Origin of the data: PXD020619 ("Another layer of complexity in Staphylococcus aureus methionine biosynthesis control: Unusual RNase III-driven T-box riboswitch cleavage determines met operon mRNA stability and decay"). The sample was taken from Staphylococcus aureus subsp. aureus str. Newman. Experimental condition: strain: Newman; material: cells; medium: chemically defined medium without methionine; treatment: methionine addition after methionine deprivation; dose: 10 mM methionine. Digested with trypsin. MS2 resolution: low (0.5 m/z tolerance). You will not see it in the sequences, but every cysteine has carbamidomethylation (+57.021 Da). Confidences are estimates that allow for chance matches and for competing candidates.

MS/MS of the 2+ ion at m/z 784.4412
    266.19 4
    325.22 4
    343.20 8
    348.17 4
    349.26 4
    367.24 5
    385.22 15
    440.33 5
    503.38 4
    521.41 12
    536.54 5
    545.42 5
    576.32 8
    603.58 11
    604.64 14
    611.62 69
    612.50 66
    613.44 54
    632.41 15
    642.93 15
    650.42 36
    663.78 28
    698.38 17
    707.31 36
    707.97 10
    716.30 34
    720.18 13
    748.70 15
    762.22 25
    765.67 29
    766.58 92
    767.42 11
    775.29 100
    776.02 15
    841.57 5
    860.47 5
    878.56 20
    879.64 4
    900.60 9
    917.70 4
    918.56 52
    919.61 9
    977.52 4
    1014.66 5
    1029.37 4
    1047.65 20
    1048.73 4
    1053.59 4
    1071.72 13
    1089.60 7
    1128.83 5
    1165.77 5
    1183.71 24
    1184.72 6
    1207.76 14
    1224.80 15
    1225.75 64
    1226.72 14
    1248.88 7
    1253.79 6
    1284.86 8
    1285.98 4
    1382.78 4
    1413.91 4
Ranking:
#1 AGLTPNK[Label:13C(6)15N(2)]LDEK[Label:13C(6)15N(2)]TEK[Label:13C(6)15N(2)]	very high, 99%
Calculated monoisotopic mass: 1566.8679 Da
Intensity explained: 49%
Bonds covered: 10 of 13
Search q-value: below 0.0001
Protein match: Uncharacterized protein (NWMN_0651, A0A0H3K7G8)
Protein's organism: Staphylococcus aureus
Order not fixed by the main ion series: A1-L3, L8-D9
Peak identities: y2-H2O 266.19; b4-H2O 325.22; b4 343.20; y3-H2O 367.24; y3 385.22; b5 440.33; y4-H2O 503.38; y4 521.41; y5-H2O 632.41; b12^2+ 642.93; y5 650.42; y11^2+ 663.78; b13^2+ 707.31; parent-H2O^2+ 775.29; y7-H2O 860.47; y7 878.56; y7 isotope 879.64; b9-H2O 900.60; b9 918.56; b9 isotope 919.61; y8 1014.66; b10 1047.65; b10 isotope 1048.73; y9 1128.83; b11-H2O 1165.77; b11 1183.71; b11 isotope 1184.72; y10-H2O 1207.76; y10 1225.75; y10 isotope 1226.72; b12 1284.86; b12 isotope 1285.98; b13 1413.91